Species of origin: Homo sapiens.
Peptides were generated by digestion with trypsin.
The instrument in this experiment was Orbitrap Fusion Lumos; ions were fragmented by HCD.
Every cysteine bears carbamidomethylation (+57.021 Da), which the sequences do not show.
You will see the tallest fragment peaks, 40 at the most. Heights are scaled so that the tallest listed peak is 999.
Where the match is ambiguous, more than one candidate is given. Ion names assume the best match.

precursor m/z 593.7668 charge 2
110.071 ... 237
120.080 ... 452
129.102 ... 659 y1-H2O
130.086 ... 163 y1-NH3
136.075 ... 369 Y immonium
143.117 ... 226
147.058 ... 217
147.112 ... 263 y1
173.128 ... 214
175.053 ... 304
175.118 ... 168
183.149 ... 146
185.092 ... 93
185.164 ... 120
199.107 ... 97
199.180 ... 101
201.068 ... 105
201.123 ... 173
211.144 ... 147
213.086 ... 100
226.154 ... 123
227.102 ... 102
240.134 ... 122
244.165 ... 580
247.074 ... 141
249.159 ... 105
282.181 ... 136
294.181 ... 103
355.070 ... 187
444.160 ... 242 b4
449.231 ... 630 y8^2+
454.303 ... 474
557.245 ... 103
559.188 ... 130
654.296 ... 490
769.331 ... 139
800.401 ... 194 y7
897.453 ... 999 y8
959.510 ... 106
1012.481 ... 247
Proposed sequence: CEPGKYMSSK
Assignment confidence: 90%
Molecular formula: C49H79N13O17S2; Monoisotopic mass: 1185.5158 Da; Mass error: +2.7 ppm; Matched intensity: 36%; Cleavages seen: 4 of 9; Precursor neutral mass: 1185.519 Da